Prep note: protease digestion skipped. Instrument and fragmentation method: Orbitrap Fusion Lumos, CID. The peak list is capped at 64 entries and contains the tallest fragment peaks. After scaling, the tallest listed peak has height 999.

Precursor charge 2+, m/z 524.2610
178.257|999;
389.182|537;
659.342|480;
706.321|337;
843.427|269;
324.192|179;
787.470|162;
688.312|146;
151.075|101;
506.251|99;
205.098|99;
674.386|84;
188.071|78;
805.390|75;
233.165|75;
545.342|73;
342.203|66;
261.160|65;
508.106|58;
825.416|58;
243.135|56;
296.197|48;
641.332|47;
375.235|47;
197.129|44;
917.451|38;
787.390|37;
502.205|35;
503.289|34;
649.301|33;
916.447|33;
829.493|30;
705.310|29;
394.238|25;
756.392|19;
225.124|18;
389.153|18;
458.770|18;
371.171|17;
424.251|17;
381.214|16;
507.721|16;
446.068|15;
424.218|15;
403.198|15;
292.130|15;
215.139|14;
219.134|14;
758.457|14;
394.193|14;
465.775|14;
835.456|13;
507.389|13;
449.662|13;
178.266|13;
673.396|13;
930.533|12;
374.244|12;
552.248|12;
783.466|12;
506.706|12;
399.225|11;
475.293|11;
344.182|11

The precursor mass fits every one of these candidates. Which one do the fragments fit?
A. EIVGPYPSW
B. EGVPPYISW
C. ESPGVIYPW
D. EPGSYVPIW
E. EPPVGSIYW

Option A, EIVGPYPSW.

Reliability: 99%
Explained peaks: 205.10: y(1); 292.13: y(2); 389.18: y(3); 552.25: y(4); 649.30: y(5); 706.32: y(6); 805.39: y(7); 243.14: b(2); 342.20: b(3); 399.23: b(4); 659.34: b(6); 756.39: b(7); 843.43: b(8); 371.17: y(3)-18; 688.31: y(6)-18; 225.12: b(2)-18; 324.19: b(3)-18; 381.21: b(4)-18; 641.33: b(6)-18; 825.42: b(8)-18; 215.14: a(2)